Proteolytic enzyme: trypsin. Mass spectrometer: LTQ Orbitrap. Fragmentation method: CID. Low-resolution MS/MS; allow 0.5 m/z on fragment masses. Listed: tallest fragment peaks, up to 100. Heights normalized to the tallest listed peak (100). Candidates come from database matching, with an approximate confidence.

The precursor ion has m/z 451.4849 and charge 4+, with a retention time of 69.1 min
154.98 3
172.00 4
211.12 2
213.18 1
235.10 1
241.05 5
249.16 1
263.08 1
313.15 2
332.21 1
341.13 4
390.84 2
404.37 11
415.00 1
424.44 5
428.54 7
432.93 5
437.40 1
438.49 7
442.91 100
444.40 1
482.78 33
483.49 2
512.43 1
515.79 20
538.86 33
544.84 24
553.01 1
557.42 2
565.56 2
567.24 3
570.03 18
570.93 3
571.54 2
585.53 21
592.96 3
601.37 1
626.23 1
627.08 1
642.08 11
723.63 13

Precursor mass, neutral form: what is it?
The expression (m/z − 1.00728) × 4 evaluates to 1801.910 Da.

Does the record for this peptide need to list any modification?
No, none to report.

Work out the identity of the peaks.
585.53 → y10²⁺
642.08 → y11²⁺ +I
428.54 → y11³⁺
723.63 → y12²⁺ +Y
482.78 → y12³⁺
515.79 → y13³⁺ +V
544.84 → y14³⁺ +S
172.00 → b2 +GN
538.86 → y14-H2O³⁺
154.98 → b2-NH3
241.05 → b3-H2O
341.13 → b4-NH3
592.96 → b11-H2O²⁺

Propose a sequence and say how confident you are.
{"GNSVYIPRDEAFGHLK": 0.99}

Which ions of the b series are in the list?
b2.

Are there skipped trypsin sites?
The missed-cleavage count is 1, with no cut after R8.

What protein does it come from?
Lipoxygenase (KIW84_045830, A0A9D4XK01, Pisum sativum), residues 288 to 303.

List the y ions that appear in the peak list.
y10, y11, y12, y13 and y14.